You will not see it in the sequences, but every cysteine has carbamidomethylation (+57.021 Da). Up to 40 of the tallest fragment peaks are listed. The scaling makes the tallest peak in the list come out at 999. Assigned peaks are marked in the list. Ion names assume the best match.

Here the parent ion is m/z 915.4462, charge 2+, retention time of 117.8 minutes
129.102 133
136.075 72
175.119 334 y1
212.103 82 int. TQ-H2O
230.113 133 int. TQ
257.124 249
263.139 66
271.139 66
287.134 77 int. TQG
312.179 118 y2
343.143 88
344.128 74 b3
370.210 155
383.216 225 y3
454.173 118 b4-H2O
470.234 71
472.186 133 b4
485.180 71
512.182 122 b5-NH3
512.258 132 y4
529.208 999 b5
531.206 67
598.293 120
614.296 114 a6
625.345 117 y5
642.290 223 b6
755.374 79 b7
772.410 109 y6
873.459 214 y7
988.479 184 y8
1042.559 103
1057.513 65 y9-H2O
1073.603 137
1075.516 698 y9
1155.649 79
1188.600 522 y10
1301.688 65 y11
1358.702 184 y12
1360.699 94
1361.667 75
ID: (-17.03)-QMTQGLLSDTFLEAHR - 0.99
Chemical formula: C79H124N22O26S
Calculated mass: 1828.8778 Da
Precursor mass error: +0.0 ppm
Explained intensity: 76%
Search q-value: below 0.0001
Protein match: DNA replication licensing factor MCM7 (MCM7, A7SEF9)
Location: 286-301
Species: Nematostella vectensis
Observed mass: 1828.878 Da

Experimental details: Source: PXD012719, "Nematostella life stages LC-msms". The sample was taken from Nematostella vectensis. The digesting enzyme was trypsin. Instrument = Q Exactive; fragmentation = HCD.